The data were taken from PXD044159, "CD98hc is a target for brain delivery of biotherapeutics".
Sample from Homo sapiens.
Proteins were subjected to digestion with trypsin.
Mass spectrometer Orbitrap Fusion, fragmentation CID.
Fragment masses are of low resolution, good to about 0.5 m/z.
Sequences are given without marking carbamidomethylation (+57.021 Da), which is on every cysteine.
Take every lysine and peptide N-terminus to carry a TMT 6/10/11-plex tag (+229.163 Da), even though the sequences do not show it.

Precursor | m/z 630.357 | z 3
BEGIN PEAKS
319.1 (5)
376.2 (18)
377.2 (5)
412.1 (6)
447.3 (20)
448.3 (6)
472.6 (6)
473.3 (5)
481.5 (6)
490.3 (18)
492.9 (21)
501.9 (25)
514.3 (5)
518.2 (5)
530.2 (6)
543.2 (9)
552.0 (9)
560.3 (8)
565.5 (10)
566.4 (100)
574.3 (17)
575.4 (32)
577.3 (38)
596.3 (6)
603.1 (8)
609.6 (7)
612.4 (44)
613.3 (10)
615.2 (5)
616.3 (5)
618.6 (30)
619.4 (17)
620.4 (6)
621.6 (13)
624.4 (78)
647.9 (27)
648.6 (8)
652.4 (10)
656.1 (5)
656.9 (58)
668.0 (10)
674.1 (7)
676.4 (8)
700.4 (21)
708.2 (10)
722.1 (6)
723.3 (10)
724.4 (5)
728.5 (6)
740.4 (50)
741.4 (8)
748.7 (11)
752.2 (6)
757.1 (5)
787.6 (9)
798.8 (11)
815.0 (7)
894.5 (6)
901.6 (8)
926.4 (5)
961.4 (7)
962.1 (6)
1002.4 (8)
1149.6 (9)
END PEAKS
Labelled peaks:
y1 +K	376.2
y2 +N	490.3
y3 +S	577.3
y4 +Y	740.4
y7++ +NTF	552.0
b5	787.6
b6 +N	901.6
b7 +T	1002.4
b7++	501.9
b8 +F	1149.6
b8++	575.4
b9++ +Y	656.9
b10++ +S	700.4
y2-NH3	473.3
y3-NH3	560.3
y4-NH3	723.3
b7-H2O++	492.9
b8-H2O++	566.4
b9-H2O++	647.9
p-H2O+++	624.4
y1 iso1	377.2
y4-NH3 iso1	724.4
y4 iso1	741.4
Best hit: MSLIINTFYSNK, probability 0.99
Molecular formula: C81[13C]8H143N17[15N]2O23S | Matched intensity: 59% | Cleavages seen: 7 of 11 | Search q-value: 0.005